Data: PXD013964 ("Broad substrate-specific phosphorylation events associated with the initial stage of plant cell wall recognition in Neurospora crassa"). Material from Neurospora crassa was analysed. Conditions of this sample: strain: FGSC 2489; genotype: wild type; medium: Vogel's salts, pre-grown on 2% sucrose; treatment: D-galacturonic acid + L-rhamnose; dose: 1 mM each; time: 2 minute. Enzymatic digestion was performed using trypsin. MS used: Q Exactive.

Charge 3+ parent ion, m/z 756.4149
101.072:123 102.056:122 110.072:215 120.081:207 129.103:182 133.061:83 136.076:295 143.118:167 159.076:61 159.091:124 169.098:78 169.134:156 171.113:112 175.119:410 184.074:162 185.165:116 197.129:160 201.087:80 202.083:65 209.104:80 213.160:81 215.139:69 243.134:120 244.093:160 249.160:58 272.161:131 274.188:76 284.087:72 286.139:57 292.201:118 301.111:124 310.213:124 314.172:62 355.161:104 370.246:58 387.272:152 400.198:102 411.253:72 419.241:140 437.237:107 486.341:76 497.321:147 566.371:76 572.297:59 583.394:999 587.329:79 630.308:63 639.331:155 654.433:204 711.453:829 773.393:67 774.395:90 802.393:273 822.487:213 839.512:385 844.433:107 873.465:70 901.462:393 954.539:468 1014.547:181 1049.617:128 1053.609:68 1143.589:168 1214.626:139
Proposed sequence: TGIMVHYVIEAVDQGAPVLVR
Confidence in the match: 0.99
Other candidates: n/a
PTMs: none
Molecular formula: C102H167N27O29S
Mass error: +3.7 ppm
Share of listed intensity explained: 79%
Protein: Phosphoribosylglycinamide formyltransferase (ad-9, Q7SD96)
Taxon: Neurospora crassa
Neutral mass: 2266.223 Da
Order taken from the database: T1-G2, M4-H6
Annotation:
* 583.39 = y5
* 711.45 = y7
* 954.54 = y9
* 175.12 = y1
* 901.46 = b8
* 839.51 = y8
* 136.08 = immonium Y
* 802.39 = b7
* 110.07 = immonium H
* 822.49 = y8-NH3
* 654.43 = y6
* 1014.55 = b9
* 1143.59 = b10
* 143.12 = internal GI-CO
* 244.09 = internal DQ
* 197.13 = internal PV
* 169.13 = internal PV-CO
* 639.33 = b6
* 387.27 = y3
* 1214.63 = b11
* 272.16 = b3
* 310.21 = internal PVL
* 101.07 = immonium Q
* 102.06 = immonium E
* 243.13 = internal IE
* 292.20 = y5++
* 185.17 = internal VI-CO
* 171.11 = internal GI
* 400.20 = internal VHY
* 774.40 = a7
* 213.16 = internal VI
* 201.09 = internal EA
* 169.10 = internal AP
* 566.37 = y5-NH3
* 274.19 = y2
* 486.34 = y4
* 873.47 = a8
* 215.14 = internal IE-CO
* 1053.61 = y10
* 314.17 = internal IEA
* 159.08 = b2
* 572.30 = b10++
* 370.25 = y3-NH3
* 286.14 = internal AVD